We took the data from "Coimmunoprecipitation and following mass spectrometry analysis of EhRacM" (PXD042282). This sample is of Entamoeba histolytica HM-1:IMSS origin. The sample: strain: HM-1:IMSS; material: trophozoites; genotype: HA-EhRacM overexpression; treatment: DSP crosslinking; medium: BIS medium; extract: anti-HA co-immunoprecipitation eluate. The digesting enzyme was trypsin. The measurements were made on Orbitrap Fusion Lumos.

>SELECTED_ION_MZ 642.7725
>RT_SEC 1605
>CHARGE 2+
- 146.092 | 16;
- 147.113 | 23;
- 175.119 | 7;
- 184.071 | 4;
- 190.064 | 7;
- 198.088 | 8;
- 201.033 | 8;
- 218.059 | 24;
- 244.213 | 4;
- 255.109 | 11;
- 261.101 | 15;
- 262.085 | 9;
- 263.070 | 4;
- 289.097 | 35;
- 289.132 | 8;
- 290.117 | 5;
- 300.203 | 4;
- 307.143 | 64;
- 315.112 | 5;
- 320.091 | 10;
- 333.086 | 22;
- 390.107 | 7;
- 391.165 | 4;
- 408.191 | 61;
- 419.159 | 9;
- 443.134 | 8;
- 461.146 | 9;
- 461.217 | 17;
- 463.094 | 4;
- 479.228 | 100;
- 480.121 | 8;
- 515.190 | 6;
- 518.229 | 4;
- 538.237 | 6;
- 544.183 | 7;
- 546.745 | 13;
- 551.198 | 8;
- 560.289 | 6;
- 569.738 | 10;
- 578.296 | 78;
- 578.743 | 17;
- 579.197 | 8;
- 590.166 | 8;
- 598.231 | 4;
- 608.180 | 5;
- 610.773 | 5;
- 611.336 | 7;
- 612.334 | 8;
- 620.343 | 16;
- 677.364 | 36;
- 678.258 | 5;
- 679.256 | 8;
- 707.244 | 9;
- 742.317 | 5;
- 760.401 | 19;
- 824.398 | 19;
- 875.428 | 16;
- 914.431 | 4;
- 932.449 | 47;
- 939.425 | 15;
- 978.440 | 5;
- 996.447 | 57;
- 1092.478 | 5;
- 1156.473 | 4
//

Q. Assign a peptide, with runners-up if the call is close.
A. AGC[Carbamidomethyl]GDM[Oxidation]VVATC[Carbamidomethyl]K [99%]

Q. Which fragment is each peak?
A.
m/z 147.113: y1 +K
m/z 307.143: y2 +C[Carbamidomethyl]
m/z 408.191: y3 +T
m/z 479.228: y4 +A
m/z 578.296: y5 +V
m/z 677.364: y6 +V
m/z 824.398: y7 +M[Oxidation]
m/z 939.425: y8 +D
m/z 996.447: y9 +G
m/z 1156.473: y10 +C[Carbamidomethyl]
m/z 578.743: y10^2+
m/z 289.097: b3 +AGC[Carbamidomethyl]
m/z 461.146: b5 +GD
m/z 608.180: b6 +M[Oxidation]
m/z 707.244: b7 +V
m/z 289.132: y2-18
m/z 290.117: y2-17
m/z 391.165: y3-17
m/z 461.217: y4-18
m/z 560.289: y5-18
m/z 760.401: y7-64
m/z 875.428: y8-64
m/z 932.449: y9-64
m/z 978.440: y9-18
m/z 1092.478: y10-64
m/z 546.745: y10-64^2+
m/z 569.738: y10-18^2+
m/z 443.134: b5-18
m/z 544.183: b6-64
m/z 590.166: b6-18
m/z 742.317: b8-64
m/z 261.101: a3
m/z 679.256: a7
m/z 610.773: parent-64^2+
m/z 190.064: int. GC[Carbamidomethyl]-28
m/z 218.059: int. GC[Carbamidomethyl]
m/z 262.085: int. TC[Carbamidomethyl]
m/z 263.070: int. DM[Oxidation]
m/z 320.091: int. GDM[Oxidation]
m/z 333.086: int. C[Carbamidomethyl]GD
m/z 390.107: int. GC[Carbamidomethyl]GD
m/z 419.159: int. GDM[Oxidation]V
m/z 480.121: int. C[Carbamidomethyl]GDM[Oxidation]